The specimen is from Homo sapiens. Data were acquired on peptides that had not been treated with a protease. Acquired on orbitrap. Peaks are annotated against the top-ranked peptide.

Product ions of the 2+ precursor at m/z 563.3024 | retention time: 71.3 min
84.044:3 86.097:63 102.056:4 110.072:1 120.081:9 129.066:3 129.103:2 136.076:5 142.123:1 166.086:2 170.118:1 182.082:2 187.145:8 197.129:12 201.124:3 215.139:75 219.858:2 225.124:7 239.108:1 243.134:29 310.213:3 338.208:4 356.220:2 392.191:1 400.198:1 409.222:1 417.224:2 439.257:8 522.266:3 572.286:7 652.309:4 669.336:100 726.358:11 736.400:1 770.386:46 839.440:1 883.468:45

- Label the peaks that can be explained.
  166.086 -> y1; 409.222 -> y3; 572.286 -> y4; 669.336 -> y5; 770.386 -> y6; 883.468 -> y7; 243.134 -> b2; 356.220 -> b3; 392.191 -> y3-NH3; 652.309 -> y5-NH3; 225.124 -> b2-H2O; 338.208 -> b3-H2O; 439.257 -> b4-H2O; 102.056 -> a1; 215.139 -> a2; 417.224 -> internal-PYR; 84.044 -> immonium E-H2O; 86.097 -> immonium L/I; 120.081 -> immonium F; 136.076 -> immonium Y

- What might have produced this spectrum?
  {"EIITPYRSF": 0.99}

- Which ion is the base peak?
  The peak at m/z 669.336 belongs to y5, i.e. the last 5 residues (PYRSF), charge 1+.